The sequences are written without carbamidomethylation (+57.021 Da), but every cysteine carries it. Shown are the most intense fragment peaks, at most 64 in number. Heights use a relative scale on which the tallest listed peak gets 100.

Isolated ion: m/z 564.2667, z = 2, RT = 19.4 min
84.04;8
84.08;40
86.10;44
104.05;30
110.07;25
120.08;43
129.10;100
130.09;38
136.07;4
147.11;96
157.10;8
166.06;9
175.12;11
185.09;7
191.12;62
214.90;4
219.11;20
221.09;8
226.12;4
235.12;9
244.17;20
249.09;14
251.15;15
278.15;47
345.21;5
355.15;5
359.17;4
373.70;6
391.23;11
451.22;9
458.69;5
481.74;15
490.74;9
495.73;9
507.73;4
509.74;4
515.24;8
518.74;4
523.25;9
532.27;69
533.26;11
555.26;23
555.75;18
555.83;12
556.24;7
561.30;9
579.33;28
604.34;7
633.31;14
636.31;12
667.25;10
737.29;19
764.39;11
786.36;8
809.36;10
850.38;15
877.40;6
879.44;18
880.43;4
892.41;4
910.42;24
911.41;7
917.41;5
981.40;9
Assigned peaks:
- 147.11: y1 +K
- 278.15: y2 +M
- 391.23: y3 +L
- 636.31: y5 +NM
- 879.44: y7 +DK
- 490.74: y8^2 +T
- 249.09: b2 +M(+15.99)T
- 737.29: b6
- 850.38: b7 +L
- 981.40: b8 +M
- 129.10: y1-H2O
- 130.09: y1-NH3
- 481.74: y8-H2O^2
- 185.09: b2-CH4SO
- 221.09: a2
- 532.27: prec-CH4SO^2
- 555.26: prec-H2O^2
- 555.75: prec-NH3^2
- 359.17: internal-NML
- 84.08: immonium K-NH3
- 86.10: immonium L/I
- 104.05: immonium M
Suggested sequence: M(+15.99)TDKNMLMK (prob. 0.99)
Formula: C45H82N12O15S3 | Monoisotopic mass: 1126.5185 Da | Precursor mass error: +0.3 ppm | Explained intensity: 57% | Cleavages seen: 6 of 8 | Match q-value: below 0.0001 | Measured neutral mass: 1126.519 Da

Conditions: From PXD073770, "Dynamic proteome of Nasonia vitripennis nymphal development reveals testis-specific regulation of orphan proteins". Organism(s): Nasonia vitripennis. The peptides result from digestion with trypsin. Tandem mass spectra were obtained on Q Exactive HF.